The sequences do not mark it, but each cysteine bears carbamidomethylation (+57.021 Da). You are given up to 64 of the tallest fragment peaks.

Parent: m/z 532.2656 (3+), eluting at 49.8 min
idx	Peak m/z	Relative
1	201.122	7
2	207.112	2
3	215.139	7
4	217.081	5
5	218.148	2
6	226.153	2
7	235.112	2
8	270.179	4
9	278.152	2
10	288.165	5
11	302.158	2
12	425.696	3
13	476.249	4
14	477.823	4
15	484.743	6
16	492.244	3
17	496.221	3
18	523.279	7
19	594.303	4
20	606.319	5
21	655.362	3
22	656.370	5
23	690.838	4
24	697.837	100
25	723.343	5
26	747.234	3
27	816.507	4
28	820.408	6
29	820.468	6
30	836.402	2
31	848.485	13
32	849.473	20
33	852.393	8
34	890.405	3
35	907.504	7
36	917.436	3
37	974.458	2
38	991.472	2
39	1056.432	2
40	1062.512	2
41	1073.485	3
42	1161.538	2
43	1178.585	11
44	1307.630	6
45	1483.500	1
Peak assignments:
b(2)+ 201.12
internal SE 217.08
b(9)-H2O++ 492.24
y(5)+ 594.30
y(12)++ 697.84
y(6)+ 723.34
y(7)+ 852.39
y(8)-NH3+ 991.47
y(9)-NH3+ 1062.51
y(10)+ 1178.59
y(11)+ 1307.63
Best match: SLSEVAREEASNFR
Estimated probability: 90%
Mods: none | Error: +0.2 ppm | Explained intensity: 51% | Backbone bonds with an ion: 6 of 13 | Order taken from the database: S1-L2, V5-R7, A10-R14

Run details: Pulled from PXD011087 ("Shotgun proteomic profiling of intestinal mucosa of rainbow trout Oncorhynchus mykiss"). Biological source: Oncorhynchus mykiss. Conditions of this sample: material: posterior intestinal mucosa; treatment: mock exposure (sterile tryptic soya broth); time: 3 days post exposure; extract: FASP tryptic digest. The peptides come from proteins digested with trypsin. The peptides were measured on TripleTOF 5600.